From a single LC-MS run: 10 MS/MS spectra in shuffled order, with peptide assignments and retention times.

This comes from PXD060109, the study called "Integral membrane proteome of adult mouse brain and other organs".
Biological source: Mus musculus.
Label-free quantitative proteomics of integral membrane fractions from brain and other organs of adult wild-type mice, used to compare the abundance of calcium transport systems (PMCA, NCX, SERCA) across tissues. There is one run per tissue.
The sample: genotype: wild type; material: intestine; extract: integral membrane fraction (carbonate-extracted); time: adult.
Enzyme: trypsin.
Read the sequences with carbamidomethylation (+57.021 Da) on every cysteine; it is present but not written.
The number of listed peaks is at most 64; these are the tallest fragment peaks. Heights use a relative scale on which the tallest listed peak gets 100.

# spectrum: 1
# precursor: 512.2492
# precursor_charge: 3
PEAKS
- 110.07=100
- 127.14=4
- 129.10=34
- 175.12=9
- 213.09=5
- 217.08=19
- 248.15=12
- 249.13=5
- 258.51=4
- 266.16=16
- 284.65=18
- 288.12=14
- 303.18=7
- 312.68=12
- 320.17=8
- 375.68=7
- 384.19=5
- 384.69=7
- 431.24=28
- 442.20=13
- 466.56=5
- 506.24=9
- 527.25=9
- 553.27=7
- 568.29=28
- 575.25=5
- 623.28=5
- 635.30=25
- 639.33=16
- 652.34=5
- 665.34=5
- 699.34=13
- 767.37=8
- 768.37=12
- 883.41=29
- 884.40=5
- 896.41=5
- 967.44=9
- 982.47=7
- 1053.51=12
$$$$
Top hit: HKSEAVDEAHQQR
Confidence: confident, 99%
Fragment matches:
110.07	imm(H)
175.12	y1
217.08	internal-SE
248.15	b2-H2O
249.13	b2-NH3
266.16	b2
284.65	y4²⁺
288.12	internal-SEA
303.18	y2
320.17	y5²⁺
375.68	y6-H2O²⁺
384.19	b7²⁺
384.69	y6²⁺
431.24	y3
442.20	y7²⁺
466.56	y12³⁺
506.24	parent-H2O³⁺
527.25	y9²⁺
553.27	b5
568.29	y4
635.30	y11²⁺
639.33	y5
652.34	b6
699.34	y12²⁺
767.37	b7
768.37	y6
883.41	y7
896.41	b8
967.44	b9
982.47	y8
1053.51	y9
RT: 13.9 min

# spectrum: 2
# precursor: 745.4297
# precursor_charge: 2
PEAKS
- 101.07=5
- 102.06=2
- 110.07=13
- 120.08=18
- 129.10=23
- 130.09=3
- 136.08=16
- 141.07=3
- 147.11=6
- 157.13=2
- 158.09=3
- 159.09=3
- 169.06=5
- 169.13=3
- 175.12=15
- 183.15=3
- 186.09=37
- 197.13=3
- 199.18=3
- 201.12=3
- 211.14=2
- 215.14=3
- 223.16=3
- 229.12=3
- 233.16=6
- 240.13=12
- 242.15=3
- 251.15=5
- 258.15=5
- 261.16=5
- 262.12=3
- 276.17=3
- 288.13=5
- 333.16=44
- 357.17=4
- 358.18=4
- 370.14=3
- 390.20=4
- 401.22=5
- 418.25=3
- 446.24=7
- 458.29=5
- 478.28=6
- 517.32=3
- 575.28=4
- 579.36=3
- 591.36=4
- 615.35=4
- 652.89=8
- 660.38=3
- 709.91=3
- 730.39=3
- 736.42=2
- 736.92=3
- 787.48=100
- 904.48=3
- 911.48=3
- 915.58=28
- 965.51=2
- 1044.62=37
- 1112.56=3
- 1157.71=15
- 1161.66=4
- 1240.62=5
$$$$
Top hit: ANFLEKPVLGFVR
Confidence: confident, 99%
Fragment matches:
102.06	imm(E)
120.08	imm(F)
158.09	a2
169.06	b2-NH3
169.13	internal-PV-CO
175.12	y1
186.09	b2
197.13	internal-PV
233.16	internal-FL-CO
240.13	internal-EK-H2O
258.15	internal-EK
261.16	internal-FL
262.12	internal-NF
333.16	b3
390.20	internal-FLE
418.25	a4
446.24	b4
458.29	y8²⁺
478.28	y4
575.28	b5
579.36	y10²⁺
591.36	y5
652.89	y11²⁺
709.91	y12²⁺
736.42	parent-H2O²⁺
736.92	parent-NH3²⁺
787.48	y7
915.58	y8
1044.62	y9
1157.71	y10
RT: 108.1 min

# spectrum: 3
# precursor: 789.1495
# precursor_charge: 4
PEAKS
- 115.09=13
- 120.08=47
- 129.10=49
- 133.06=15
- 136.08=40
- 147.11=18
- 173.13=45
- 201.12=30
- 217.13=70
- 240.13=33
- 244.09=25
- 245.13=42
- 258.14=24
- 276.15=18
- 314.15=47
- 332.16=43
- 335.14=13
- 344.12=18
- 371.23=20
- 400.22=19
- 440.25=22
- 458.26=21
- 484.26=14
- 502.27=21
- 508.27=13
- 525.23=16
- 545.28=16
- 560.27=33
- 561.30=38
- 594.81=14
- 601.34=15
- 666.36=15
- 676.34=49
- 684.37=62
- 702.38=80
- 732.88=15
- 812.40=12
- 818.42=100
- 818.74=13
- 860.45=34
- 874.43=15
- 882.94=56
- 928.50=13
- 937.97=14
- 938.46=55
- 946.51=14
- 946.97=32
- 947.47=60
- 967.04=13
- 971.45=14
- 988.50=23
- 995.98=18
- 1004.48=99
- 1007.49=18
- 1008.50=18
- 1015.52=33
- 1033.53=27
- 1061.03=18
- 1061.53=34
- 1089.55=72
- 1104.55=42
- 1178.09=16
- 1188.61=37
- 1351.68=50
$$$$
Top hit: EKLSPFPFSIDQEGNIYVTQALDREEK
Confidence: confident, 99%
Fragment matches:
120.08	imm(F)
129.10	y1-H2O
136.08	imm(Y)
147.11	y1
173.13	internal-LS-CO
201.12	internal-LS
217.13	internal-PF-CO
240.13	b2-H2O
244.09	internal-DQ
245.13	internal-PF
258.14	b2
276.15	y2
314.15	internal-SPF-H2O
332.16	internal-SPF
371.23	b3
400.22	b7²⁺
440.25	b4-H2O
458.26	b4
508.27	b9-H2O²⁺
545.28	y9²⁺
560.27	internal-PFSID
561.30	y4
594.81	y10²⁺
676.34	y11²⁺
684.37	b6-H2O
702.38	b6
732.88	y12²⁺
818.42	y14²⁺
860.45	y7
874.43	y15-NH3²⁺
882.94	y15²⁺
928.50	b8-H2O
937.97	y16-H2O²⁺
938.46	y16-NH3²⁺
946.51	b8
946.97	y16²⁺
947.47	y16²⁺ M+1
988.50	y8
995.98	y17-NH3²⁺
1004.48	y17²⁺
1015.52	b9-H2O
1033.53	b9
1061.03	y18²⁺
1061.53	y18²⁺ M+1
1089.55	y9
1104.55	y19²⁺
1178.09	y20²⁺
1188.61	y10
1351.68	y11
RT: 130.6 min

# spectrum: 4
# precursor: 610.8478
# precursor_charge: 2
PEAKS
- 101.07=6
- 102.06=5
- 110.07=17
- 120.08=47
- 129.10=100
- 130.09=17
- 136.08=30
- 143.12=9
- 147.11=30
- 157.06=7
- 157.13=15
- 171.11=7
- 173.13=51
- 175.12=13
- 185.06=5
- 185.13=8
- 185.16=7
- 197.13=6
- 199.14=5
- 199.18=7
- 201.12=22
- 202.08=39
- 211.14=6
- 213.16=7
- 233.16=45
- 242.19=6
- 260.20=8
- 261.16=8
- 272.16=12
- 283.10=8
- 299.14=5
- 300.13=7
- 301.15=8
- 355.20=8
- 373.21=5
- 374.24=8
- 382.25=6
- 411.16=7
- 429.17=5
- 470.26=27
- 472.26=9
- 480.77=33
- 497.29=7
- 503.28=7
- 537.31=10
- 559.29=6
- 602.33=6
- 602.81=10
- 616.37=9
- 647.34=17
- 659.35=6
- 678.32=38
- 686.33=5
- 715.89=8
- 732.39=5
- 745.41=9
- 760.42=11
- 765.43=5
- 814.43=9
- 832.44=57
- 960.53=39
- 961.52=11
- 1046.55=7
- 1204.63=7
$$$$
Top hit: FLKSELENIK
Confidence: confident, 99%
Fragment matches:
102.06	imm(E)
120.08	imm(F)
129.10	y1-H2O
130.09	y1-NH3
147.11	y1
233.16	a2
242.19	y2-H2O
260.20	y2
261.16	b2
373.21	y6²⁺
374.24	y3
470.26	internal-LENI
472.26	y8-NH3²⁺
480.77	y8²⁺
503.28	y4
537.31	y9²⁺
616.37	y5
745.41	y6
814.43	y7-H2O
832.44	y7
960.53	y8
RT: 68.7 min

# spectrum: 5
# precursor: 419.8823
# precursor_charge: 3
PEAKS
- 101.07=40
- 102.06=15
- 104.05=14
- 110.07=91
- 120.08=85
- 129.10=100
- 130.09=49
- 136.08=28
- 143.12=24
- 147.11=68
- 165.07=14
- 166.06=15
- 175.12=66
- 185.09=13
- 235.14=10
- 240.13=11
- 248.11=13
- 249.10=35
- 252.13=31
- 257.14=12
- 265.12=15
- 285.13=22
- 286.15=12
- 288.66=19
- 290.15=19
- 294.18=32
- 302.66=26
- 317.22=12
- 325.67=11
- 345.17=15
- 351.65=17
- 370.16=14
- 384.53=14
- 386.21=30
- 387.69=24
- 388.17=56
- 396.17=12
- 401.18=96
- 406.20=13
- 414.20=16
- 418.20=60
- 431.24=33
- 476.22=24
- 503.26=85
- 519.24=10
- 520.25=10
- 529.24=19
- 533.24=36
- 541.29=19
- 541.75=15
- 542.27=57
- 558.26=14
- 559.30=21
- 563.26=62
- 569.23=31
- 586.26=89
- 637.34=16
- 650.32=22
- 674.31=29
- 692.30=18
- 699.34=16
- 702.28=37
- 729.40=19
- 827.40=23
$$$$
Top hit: REDQGLQHFK
Confidence: confident, 99%
Fragment matches:
101.07	imm(Q)
102.06	imm(E)
110.07	imm(H)
120.08	imm(F)
129.10	y1-H2O
130.09	y1-NH3
147.11	y1
265.12	b4²⁺
286.15	b2
294.18	y2
401.18	b3
414.20	b7²⁺
431.24	y3
529.24	b4
542.27	y4-NH3
558.26	a5
559.30	y4
569.23	b5-NH3
586.26	b5
699.34	b6
729.40	y6
827.40	b7
RT: 34.7 min

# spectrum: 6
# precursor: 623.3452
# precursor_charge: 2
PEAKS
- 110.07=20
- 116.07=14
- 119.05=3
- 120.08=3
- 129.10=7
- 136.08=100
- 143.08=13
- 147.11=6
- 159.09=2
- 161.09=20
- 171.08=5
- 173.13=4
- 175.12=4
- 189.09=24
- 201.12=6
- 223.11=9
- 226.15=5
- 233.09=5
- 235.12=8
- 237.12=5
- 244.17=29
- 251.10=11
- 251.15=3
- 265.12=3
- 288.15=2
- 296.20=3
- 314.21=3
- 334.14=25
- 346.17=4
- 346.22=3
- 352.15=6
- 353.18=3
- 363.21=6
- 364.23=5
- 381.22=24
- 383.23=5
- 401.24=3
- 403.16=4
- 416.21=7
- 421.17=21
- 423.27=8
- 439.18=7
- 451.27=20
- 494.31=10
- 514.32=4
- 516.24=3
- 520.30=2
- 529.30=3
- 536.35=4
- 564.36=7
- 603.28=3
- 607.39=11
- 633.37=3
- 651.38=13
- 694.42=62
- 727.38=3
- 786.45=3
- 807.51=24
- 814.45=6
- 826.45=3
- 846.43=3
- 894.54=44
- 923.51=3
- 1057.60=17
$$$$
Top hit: STYSISIIHPK
Confidence: confident, 99%
Fragment matches:
110.07	imm(H)
129.10	y1-H2O
136.08	imm(Y)
147.11	y1
161.09	a2
171.08	b2-H2O
173.13	internal-SI-CO
189.09	b2
201.12	internal-SI
223.11	internal-YS-CO
226.15	y2-H2O
233.09	internal-YS-H2O
235.12	internal-HP
237.12	internal-TY-CO
244.17	y2
251.10	internal-YS
251.15	internal-IH
265.12	internal-TY
288.15	internal-SIS
296.20	internal-ISI-H2O
314.21	internal-ISI
334.14	b3-H2O
352.15	b3
363.21	y3-H2O
364.23	internal-IIH
381.22	y3
421.17	b4-H2O
439.18	b4
451.27	internal-SIIH
494.31	y4
520.30	y9-H2O²⁺
529.30	y9²⁺
607.39	y5
694.42	y6
807.51	y7
894.54	y8
1057.60	y9
RT: 72.8 min

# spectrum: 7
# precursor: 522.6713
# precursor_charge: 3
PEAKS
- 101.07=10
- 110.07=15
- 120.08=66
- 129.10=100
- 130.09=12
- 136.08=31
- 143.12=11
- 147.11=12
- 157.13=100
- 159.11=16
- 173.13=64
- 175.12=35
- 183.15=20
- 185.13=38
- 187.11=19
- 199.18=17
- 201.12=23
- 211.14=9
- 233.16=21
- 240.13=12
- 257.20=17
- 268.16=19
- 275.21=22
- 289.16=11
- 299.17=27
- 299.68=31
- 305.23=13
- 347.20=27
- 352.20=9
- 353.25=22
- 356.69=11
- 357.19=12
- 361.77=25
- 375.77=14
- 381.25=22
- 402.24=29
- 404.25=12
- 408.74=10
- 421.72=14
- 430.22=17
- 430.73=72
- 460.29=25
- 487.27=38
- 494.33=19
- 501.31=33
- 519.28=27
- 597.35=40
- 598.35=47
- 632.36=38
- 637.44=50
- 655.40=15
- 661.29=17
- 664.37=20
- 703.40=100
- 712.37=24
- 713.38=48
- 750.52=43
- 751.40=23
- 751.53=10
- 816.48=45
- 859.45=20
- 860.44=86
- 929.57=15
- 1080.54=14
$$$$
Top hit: KKPLGLLIALDEKK
Confidence: confident, 99%
Fragment matches:
129.10	b2²⁺
130.09	y1-NH3
147.11	y1
257.20	b2
268.16	internal-PLG
275.21	y2
352.20	y6²⁺
375.77	b7²⁺
381.25	internal-PLGL
404.25	y3
408.74	y7²⁺
494.33	internal-PLGLL
519.28	y4
632.36	y5
637.44	b6
655.40	y12²⁺
703.40	y6
750.52	b7
816.48	y7
929.57	y8
Likely also present: TVSVVSGGQSYVLNR, charge 3, m/z 522.61; its peaks: y1 175.12, b2 201.12, y2 289.16, y3 402.24, y4 501.31, y5 664.37, y6 751.40, y10 1080.54
RT: 78.2 min

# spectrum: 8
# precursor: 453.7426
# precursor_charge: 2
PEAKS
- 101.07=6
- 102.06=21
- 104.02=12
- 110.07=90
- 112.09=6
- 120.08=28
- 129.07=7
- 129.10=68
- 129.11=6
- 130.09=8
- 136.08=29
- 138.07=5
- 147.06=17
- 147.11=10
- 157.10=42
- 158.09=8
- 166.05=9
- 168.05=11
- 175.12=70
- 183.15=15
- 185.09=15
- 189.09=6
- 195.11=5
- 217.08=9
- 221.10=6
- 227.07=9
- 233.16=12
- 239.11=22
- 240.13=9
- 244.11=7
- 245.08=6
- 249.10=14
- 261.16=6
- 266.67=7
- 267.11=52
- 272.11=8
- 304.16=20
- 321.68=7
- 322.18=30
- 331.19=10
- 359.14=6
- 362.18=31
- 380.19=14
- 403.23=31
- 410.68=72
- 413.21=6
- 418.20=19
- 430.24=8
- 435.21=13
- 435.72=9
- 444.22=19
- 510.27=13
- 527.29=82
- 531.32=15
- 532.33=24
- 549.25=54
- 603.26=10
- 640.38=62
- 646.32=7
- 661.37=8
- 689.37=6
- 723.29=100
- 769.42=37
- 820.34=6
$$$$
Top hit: HELPPASR
Confidence: confident, 99%
Fragment matches:
102.06	imm(E)
110.07	imm(H)
112.09	imm(R-NH3)
129.11	imm(R)
158.09	y1-NH3
175.12	y1
239.11	a2
249.10	b2-H2O
267.11	b2
362.18	b3-H2O
380.19	b3
430.24	y4
510.27	y5-NH3
527.29	y5
640.38	y6
769.42	y7
RT: 22.1 min

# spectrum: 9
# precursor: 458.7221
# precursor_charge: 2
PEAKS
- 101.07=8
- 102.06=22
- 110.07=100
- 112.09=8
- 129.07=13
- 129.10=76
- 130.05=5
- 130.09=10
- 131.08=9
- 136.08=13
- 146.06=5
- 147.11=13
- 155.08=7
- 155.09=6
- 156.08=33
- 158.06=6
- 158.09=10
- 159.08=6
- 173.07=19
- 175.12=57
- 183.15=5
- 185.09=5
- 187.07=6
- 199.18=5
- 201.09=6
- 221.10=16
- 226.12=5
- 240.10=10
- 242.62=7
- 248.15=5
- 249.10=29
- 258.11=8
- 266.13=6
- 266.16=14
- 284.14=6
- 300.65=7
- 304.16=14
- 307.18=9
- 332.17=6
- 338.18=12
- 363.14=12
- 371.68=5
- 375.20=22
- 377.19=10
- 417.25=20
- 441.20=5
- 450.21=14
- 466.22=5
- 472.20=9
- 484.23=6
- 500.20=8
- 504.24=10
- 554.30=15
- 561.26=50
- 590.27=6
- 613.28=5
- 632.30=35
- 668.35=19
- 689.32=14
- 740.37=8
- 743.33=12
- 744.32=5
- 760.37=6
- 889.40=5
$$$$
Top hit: [Gln->pyro-Glu]-QHNHLER
Confidence: confident, 99%
Fragment matches:
101.07	imm(Q)
102.06	imm(E)
110.07	imm(H)
112.09	imm(R-NH3)
158.09	y1-NH3
175.12	y1
221.10	a2
249.10	b2
304.16	y2
363.14	b3
417.25	y3
450.21	parent-NH3²⁺
472.20	a4
500.20	b4
554.30	y4
668.35	y5
RT: 17.0 min

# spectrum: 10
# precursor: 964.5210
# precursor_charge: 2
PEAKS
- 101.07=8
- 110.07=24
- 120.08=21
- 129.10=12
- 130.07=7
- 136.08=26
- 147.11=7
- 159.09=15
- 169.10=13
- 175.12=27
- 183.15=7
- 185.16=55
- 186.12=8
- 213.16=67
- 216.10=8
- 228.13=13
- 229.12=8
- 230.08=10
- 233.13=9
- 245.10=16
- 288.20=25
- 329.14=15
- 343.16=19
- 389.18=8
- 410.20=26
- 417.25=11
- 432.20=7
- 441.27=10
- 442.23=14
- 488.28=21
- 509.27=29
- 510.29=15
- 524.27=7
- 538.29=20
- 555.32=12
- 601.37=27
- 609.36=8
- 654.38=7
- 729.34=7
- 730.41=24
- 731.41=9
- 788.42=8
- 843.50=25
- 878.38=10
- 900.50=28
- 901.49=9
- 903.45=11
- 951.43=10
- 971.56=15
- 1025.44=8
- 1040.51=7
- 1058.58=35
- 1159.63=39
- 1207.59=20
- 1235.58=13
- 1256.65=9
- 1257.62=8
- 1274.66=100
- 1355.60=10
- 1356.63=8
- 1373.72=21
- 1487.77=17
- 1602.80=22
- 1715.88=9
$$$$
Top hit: VLLDNVDTSQLELAELR
Confidence: confident, 99%
Fragment matches:
101.07	imm(Q)
175.12	y1
185.16	a2
213.16	b2
216.10	internal-SQ
229.12	internal-LD
230.08	internal-DN
288.20	y2
329.14	internal-DNV
343.16	internal-LDN
417.25	y3
441.27	b4
442.23	internal-LDNV
488.28	y4
538.29	b5-NH3
555.32	b5
601.37	y5
654.38	b6
730.41	y6
843.50	y7
971.56	y8
1058.58	y9
1159.63	y10
1256.65	y11-H2O
1257.62	y11-NH3
1274.66	y11
1373.72	y12
1487.77	y13
1602.80	y14
1715.88	y15
RT: 123.4 min